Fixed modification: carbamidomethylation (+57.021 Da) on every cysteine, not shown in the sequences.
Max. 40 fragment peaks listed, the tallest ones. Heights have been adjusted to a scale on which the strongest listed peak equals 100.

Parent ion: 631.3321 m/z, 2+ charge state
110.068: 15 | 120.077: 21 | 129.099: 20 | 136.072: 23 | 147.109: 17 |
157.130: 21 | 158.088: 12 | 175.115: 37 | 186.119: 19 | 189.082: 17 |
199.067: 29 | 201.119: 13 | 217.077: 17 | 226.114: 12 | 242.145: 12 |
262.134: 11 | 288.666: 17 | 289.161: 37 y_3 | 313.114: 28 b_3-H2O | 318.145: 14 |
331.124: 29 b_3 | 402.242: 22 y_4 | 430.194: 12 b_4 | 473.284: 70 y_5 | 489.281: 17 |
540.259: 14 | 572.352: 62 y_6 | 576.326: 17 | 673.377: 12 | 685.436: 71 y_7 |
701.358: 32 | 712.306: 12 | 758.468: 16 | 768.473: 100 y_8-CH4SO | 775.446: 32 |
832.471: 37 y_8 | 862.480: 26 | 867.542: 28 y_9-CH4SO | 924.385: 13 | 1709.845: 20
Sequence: DTNVM[+15.9949]LVALGGR
ID confidence: 99%
PTMs: oxidation on M5; Formula: C52H92N16O18S; Monoisotopic mass: 1260.6496 Da; Explained intensity: 48%; Bonds covered: 7 of 11; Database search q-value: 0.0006; Precursor neutral mass: 1260.650 Da

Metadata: Organisms in this study: Spodoptera frugiperda and Trichoplusia ni. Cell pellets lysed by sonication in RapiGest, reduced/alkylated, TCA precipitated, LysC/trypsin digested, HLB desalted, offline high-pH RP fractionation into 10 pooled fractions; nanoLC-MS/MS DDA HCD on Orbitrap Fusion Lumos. Experimental condition: strain: Sf21; material: cells; extract: tryptic peptides, high pH reversed-phase prefractionated; method: MaxQuant Andromeda peak list, HCD FTMS. The proteins were cleaved with trypsin. Where isotope peaks gave a fragment's charge, it was converted to its singly charged m/z.